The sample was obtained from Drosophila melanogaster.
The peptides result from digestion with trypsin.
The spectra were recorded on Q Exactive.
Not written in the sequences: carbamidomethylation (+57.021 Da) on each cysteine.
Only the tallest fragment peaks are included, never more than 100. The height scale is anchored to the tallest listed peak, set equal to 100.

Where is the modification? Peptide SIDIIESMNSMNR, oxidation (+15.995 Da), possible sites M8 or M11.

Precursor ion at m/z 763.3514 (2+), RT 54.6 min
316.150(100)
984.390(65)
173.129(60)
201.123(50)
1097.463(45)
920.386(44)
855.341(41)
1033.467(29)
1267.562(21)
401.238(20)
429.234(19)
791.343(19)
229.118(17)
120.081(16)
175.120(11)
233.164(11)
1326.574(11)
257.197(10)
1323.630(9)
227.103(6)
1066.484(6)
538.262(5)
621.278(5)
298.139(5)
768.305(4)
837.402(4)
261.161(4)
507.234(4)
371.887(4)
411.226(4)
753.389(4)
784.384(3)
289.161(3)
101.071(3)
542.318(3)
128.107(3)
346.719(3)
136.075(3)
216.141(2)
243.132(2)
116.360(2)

The answer is M8, corresponding to SIDIIESM(+15.99)NSMNR. Looking at y4 at 507.234 and y5 at 621.278, the match is with M8, not with M11.

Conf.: 99%
Marked peaks:
316.150,b3
984.390,y8
173.129,a2
201.123,b2
1097.463,y9
920.386,y8-64
855.341,y7
1033.467,y9-64
401.238,a4
429.234,b4
791.343,y7-64
229.118,ID internal
175.120,y1
621.278,y5
298.139,b3-18
768.305,y6
507.234,y4
411.226,b4-18
289.161,y2
542.318,b5
243.132,IE internal